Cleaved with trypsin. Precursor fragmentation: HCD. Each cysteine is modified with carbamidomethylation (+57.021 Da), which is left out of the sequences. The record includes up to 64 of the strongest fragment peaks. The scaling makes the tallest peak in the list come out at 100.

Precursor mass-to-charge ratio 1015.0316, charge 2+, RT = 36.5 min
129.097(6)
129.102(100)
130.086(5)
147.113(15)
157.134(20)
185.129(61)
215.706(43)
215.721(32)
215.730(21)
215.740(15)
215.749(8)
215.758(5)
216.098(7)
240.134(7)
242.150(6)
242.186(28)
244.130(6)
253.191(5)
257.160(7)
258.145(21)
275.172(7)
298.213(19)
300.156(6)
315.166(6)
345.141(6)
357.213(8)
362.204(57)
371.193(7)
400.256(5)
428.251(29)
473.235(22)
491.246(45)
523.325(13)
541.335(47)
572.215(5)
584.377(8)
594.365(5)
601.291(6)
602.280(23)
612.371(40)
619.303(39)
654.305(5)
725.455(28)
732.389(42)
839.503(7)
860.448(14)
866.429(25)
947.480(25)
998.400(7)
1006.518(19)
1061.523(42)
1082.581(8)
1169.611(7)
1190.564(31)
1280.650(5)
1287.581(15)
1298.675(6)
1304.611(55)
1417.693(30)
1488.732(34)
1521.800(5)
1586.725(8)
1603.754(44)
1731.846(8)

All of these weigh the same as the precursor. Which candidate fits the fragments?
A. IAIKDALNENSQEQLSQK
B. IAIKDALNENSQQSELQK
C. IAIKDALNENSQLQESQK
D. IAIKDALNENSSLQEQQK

Option C.

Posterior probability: 99%
Peaks accounted for:
129.102 y1-H2O
130.086 y1-NH3
147.113 y1
157.134 a2
185.129 b2
216.098 internal-SQ
242.150 internal-QL
242.186 internal-IK
244.130 internal-KD
257.160 y2-H2O
258.145 y2-NH3
275.172 y2
298.213 b3
300.156 internal-DAL
315.166 internal-KDA
345.141 internal-QES
357.213 internal-IKD
362.204 y3
371.193 internal-LQE
428.251 internal-AIKD
473.235 y4-H2O
491.246 y4
523.325 b5-H2O
541.335 b5
584.377 a6
594.365 b6-H2O
601.291 y5-H2O
602.280 y5-NH3
612.371 b6
619.303 y5
725.455 b7
732.389 y6
839.503 b8
860.448 y7
866.429 y15^2
947.480 y8
1006.518 p-NH3^2
1061.523 y9
1082.581 b10
1169.611 b11
1190.564 y10
1280.650 b12-NH3
1287.581 y11-NH3
1304.611 y11
1417.693 y12
1488.732 y13
1521.800 b14-NH3
1586.725 y14-NH3
1603.754 y14
1731.846 y15